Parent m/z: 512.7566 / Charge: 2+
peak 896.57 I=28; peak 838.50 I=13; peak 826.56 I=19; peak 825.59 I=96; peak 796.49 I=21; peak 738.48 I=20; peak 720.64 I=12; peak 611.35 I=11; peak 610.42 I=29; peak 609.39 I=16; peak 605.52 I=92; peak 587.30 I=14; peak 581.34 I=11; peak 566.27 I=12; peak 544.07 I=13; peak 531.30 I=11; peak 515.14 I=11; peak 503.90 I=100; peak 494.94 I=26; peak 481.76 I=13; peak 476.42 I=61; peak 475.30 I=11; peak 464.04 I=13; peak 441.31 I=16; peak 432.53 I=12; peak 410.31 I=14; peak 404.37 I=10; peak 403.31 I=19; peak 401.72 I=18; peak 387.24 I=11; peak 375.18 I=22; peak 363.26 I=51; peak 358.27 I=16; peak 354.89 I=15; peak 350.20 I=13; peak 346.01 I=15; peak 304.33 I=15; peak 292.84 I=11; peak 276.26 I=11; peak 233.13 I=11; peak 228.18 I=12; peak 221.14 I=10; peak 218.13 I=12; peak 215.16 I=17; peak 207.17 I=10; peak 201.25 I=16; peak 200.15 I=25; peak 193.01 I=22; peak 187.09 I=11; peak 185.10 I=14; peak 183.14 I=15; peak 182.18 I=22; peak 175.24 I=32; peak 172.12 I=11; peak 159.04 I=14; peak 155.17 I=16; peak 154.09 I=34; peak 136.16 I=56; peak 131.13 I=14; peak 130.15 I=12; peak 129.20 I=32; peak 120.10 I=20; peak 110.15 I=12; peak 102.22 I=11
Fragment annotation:
| m/z | ion |
|---|---|
| 136.16 | imm. Y |
| 172.12 | a2 |
| 175.24 | y1 |
| 182.18 | b2-H2O |
| 200.15 | b2 |
| 276.26 | y2 |
| 363.26 | y3 |
| 403.31 | b4-NH3 |
| 476.42 | y4 |
| 503.90 | precursor-H2O²⁺ |
| 531.30 | b5-H2O |
| 605.52 | y5 |
| 825.59 | y7 |
| 826.56 | y7 isotope |
| 896.57 | y8 |
Putative IDs:
* QAGYEISTR 99%
Modifications: none
Calculated monoisotopic mass: 1023.4985 Da
Error: +0.1 ppm
Intensity explained: 46%
Cleavages seen: 7 of 8
Species: Deinococcus radiodurans
Neutral mass: 1023.499 Da
Order not shown by the fragments: G3-Y4

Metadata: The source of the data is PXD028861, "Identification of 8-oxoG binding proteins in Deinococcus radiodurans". The sample was obtained from Deinococcus radiodurans R1 = ATCC 13939 = DSM 20539. Conditions of this sample: strain: R1 (ATCC 13939); material: whole-cell lysate; genotype: wild type; treatment: 8-oxoG-modified RNA bait; medium: TGY; time: harvested at OD600 0.8; extract: RNA affinity pull-down eluate. Proteolysis: trypsin. Note that fragmentation was by HCD. Fragment tolerance: 0.5 m/z.